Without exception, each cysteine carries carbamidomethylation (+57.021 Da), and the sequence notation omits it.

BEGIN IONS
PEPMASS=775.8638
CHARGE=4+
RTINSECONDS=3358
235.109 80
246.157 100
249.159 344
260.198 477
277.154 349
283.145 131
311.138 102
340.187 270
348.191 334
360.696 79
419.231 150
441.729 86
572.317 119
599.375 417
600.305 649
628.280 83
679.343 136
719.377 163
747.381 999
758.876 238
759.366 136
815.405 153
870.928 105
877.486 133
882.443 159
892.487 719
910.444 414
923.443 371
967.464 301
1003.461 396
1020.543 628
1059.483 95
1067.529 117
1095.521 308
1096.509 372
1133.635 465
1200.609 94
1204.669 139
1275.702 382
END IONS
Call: ADRTGVFYGQCSELCGVDHAFMPIEIK
Chance of being right: 90%
Alternative assignments: none close
Precursor mass error: +0.3 ppm; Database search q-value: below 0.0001; Organism: Caulobacter vibrioides
Fragment ions: 260.198: y2 | 283.145: int. FY-CO | 311.138: int. FY | 340.187: int. PIE | 572.317: a6 | 599.375: y5 | 600.305: b6 | 628.280: b11^2 | 747.381: b7 | 758.876: y13^2 | 815.405: y14^2 | 870.928: y15-H2O^2 | 877.486: y7 | 882.443: a8 | 910.444: b8 | 923.443: y16^2 | 967.464: b9 | 1003.461: y17^2 | 1067.529: a10 | 1095.521: b10 | 1200.609: y10

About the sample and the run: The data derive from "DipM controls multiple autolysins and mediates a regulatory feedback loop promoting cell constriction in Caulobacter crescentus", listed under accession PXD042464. Organism(s): Caulobacter vibrioides. Sample details: strain: NA1000 derivative; material: cells; extract: anti-FLAG co-immunoprecipitation after formaldehyde crosslinking. The peptides result from digestion with trypsin. The peptide ions were fragmented by HCD; the mass spectrometer was Q Exactive Plus.